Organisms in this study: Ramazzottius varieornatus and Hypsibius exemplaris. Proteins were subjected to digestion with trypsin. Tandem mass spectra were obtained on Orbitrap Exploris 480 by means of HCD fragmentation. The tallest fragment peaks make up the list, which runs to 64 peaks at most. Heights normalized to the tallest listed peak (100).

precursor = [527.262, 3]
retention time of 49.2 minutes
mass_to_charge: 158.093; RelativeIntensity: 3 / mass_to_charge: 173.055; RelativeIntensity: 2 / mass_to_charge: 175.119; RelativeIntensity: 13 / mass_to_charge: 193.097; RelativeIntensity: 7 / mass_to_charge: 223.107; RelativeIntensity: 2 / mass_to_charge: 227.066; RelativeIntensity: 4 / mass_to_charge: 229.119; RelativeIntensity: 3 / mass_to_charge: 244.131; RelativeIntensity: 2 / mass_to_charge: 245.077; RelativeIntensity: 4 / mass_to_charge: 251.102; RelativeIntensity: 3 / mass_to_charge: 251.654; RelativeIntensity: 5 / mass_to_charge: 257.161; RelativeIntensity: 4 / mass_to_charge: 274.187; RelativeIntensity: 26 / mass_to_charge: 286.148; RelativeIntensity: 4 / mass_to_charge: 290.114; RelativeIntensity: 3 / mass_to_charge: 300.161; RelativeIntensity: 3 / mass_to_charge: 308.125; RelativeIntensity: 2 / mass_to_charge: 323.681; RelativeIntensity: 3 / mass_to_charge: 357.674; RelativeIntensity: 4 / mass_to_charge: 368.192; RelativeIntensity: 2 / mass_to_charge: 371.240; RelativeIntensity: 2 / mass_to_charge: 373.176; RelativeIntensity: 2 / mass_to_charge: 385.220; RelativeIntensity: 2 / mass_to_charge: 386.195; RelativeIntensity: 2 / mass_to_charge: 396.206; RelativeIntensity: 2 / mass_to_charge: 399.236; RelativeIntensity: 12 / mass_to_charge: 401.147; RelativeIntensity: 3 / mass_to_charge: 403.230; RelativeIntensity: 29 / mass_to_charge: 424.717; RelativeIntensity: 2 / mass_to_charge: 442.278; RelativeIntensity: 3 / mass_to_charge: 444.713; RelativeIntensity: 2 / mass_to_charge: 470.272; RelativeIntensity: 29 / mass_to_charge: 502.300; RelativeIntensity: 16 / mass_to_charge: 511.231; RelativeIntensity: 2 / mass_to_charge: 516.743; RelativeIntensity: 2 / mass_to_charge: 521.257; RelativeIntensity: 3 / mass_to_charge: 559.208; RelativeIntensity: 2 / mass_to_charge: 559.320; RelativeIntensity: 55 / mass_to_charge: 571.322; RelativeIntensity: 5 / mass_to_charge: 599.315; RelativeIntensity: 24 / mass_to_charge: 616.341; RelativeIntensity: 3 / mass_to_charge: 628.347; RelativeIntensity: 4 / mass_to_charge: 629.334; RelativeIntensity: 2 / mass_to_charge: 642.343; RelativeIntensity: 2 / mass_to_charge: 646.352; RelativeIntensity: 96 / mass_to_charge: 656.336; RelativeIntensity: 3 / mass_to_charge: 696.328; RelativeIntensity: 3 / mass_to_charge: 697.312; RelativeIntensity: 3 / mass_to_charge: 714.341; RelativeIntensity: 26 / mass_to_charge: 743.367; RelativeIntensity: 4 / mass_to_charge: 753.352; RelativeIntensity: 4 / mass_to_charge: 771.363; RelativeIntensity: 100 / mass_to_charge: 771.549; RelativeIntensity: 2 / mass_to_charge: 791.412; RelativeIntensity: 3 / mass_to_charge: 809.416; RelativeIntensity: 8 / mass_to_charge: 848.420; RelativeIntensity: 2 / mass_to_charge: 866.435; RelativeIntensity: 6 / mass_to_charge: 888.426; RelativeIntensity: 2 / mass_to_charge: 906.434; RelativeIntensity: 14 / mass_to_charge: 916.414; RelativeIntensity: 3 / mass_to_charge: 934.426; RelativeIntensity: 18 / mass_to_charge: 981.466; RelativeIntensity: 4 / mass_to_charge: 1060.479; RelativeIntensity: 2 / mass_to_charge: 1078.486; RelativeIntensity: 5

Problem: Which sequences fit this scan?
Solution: RELAEDGYSGVEVR
Match probability: 0.99
Not ruled out: none

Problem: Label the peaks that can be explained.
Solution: 158.093 y1-NH3 | 173.055 int. DG | 175.119 y1 | 223.107 int. YS-CO | 227.066 int. ED-H2O | 229.119 int. VE | 244.131 int. SGV | 245.077 int. ED | 251.102 int. YS | 251.654 y4(2+) | 257.161 y2-NH3 | 274.187 y2 | 286.148 b2 | 290.114 int. GYS-H2O | 300.161 b5(2+) | 308.125 int. GYS | 323.681 y6(2+) | 357.674 b6(2+) | 371.240 a3 | 385.220 y3-H2O | 396.206 y7-H2O(2+) | 399.236 b3 | 403.230 y3 | 424.717 y8-H2O(2+) | 442.278 a4 | 470.272 b4 | 502.300 y4 | 511.231 b9(2+) | 521.257 precursor-H2O(3+) | 559.320 y5 | 571.322 a5 | 599.315 b5 | 628.347 y6-H2O | 646.352 y6 | 696.328 b6-H2O | 697.312 b6-NH3 | 714.341 b6 | 743.367 a7 | 753.352 b7-H2O | 771.363 b7 | 791.412 y7-H2O | 809.416 y7 | 848.420 y8-H2O | 866.435 y8 | 906.434 a8 | 916.414 b8-H2O | 934.426 b8 | 981.466 y9 | 1078.486 b10

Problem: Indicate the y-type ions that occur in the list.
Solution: y1, y2, y3, y4, y5, y6, y7, y8 and y9.